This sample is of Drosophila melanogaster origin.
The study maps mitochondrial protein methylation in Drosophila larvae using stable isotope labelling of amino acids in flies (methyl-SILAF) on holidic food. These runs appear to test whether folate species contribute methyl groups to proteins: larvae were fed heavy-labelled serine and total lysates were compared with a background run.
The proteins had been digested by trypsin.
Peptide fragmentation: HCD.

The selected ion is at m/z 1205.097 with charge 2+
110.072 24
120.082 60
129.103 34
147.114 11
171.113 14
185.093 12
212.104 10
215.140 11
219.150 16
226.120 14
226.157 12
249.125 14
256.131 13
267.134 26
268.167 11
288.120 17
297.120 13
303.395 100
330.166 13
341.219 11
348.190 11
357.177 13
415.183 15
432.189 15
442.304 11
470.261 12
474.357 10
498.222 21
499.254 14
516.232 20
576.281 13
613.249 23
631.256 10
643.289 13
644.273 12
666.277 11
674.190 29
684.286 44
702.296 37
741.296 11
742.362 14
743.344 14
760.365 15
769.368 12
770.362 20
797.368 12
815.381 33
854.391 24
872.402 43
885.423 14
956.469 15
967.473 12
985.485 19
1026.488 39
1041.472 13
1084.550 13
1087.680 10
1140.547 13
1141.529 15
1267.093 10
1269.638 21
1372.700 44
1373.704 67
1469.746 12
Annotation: 120.08 is Imm-F, 249.13 is y2-H2O+, 267.13 is y2+, 288.12 is b3+, 330.17 is DTL internal, 348.19 is y3-H2O+, 357.18 is DAIG internal, 415.18 is LDDA internal, 432.19 is NPYG internal, 498.22 is b5-H2O+, 516.23 is b5+, 613.25 is b6-H2O+, 631.26 is b6+, 684.29 is b7-H2O+, 702.30 is b7+, 797.37 is b8-H2O+, 815.38 is b8+, 854.39 is b9-H2O+, 872.40 is b9+, 967.47 is b10-H2O+, 985.49 is b10+, 1026.49 is y10+, 1084.55 is b11+, 1140.55 is y11+, 1269.64 is b13+
Best match: ADTLDDAIGIVNANPYGNGTAVFT
Estimated probability: 90%
Modifications: none | Elemental formula: C105H161N27O38 | Monoisotopic mass: 2408.1496 Da | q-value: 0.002 | Termini: one end was not made by the enzyme | Residues the ladder does not order: A1-T3, L4-D5, N12-A13, P15-V22, F23-T24